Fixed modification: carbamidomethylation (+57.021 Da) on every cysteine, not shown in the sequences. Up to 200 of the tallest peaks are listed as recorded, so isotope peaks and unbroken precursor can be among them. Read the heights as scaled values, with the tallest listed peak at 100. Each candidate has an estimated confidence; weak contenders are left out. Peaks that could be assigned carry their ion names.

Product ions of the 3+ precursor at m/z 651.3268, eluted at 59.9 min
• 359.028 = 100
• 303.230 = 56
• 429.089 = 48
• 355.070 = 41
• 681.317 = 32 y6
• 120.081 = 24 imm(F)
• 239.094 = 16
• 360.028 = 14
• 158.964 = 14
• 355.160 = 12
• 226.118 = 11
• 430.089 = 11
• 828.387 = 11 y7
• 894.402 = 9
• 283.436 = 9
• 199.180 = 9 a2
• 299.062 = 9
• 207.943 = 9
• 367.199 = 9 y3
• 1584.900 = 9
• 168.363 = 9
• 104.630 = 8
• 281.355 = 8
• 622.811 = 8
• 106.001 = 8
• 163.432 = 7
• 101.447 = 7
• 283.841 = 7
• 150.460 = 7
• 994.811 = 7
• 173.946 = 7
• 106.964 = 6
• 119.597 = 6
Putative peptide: ILPQEVVDETFGEQYGK (0.60)

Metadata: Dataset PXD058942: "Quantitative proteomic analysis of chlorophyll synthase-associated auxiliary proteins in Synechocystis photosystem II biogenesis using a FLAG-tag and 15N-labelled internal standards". Organism of origin: Synechocystis sp. PCC 6803. Experimental condition: strain: FLAG-ChlG/ΔchlG/ΔhliC; genotype: FLAG-tagged ChlG, chlG deletion, hliC knockout; material: thylakoid membranes; treatment: high light (300 µmol photons m-2 s-1); time: 2 h high light; medium: BG11; extract: anti-FLAG pulldown of FLAG-ChlG complexes. Cleaved with trypsin. Instrument of acquisition: Q Exactive HF.